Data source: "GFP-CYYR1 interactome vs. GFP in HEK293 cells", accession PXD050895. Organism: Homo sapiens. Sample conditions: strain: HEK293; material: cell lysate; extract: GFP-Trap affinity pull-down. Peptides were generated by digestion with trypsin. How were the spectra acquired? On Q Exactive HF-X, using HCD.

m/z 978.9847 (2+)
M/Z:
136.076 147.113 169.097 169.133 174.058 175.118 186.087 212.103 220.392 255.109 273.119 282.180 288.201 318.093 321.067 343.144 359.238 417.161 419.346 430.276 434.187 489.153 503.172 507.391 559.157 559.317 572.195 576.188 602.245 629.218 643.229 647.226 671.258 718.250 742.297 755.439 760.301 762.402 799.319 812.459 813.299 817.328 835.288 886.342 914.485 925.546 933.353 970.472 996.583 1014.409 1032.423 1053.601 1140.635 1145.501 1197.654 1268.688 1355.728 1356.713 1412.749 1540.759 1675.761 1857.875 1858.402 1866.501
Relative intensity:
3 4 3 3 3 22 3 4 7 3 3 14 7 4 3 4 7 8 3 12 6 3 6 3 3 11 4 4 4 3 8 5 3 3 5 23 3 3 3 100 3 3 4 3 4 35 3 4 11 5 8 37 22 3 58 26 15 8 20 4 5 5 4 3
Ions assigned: 175.118: y1 +R, 288.201: y2 +I, 359.238: y3 +A, 430.276: y4 +A, 559.317: y5 +E, 136.076: imm. Y
Shortlist:
1. KMMHYFSQRTSEAAIR at M+1 - 80%
Precursor neutral mass: 1955.955 Da (M+1 peak)